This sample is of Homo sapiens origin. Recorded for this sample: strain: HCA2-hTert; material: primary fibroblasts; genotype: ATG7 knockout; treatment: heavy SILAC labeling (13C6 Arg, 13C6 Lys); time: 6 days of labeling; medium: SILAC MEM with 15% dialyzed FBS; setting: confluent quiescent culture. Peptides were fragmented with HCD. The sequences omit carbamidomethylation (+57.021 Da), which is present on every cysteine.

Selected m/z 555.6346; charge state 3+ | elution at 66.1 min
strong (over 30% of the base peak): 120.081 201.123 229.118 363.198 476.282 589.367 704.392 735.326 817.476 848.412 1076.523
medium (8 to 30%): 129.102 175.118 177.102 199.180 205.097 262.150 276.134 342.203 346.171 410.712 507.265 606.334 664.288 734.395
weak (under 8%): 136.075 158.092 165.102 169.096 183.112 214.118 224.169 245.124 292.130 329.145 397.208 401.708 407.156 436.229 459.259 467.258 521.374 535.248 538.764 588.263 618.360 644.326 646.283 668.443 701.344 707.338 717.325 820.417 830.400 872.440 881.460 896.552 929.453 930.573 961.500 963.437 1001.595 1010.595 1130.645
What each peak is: {"Imm-F": 120.081, "y1-NH3": 158.092, "y1": 175.118, "a2": 177.102, "internal LD-CO": 201.123, "b2": 205.097, "internal LD": 229.118, "y2-NH3": 245.124, "y2": 262.150, "b3": 292.130, "internal ILD": 342.203, "y3-NH3": 346.171, "y3": 363.198, "b4": 407.156, "y4-NH3": 459.259, "y4": 476.282, "b5": 535.248, "b10++": 538.764, "y5": 589.367, "b6-H2O": 646.283, "b6": 664.288, "y6": 704.392, "a7": 707.338, "b7-H2O": 717.325, "b7": 735.326, "y7": 817.476, "a8": 820.417, "b8-H2O": 830.400, "b8": 848.412, "b9": 961.500, "y9": 1001.595, "b10": 1076.523, "y10": 1130.645}
ID: FGSDKEAILDIITSR
Confidence: 99%
Formula: C73H121N19O25; Theoretical neutral mass: 1663.8781 Da; Error: +2.3 ppm; Intensity explained: 80%; Backbone bonds with an ion: 13 of 14; From protein: Annexin A6 (ANXA6, P08133); Position in protein: 36-50; Taxon: Homo sapiens; Order taken from the database: F1-G2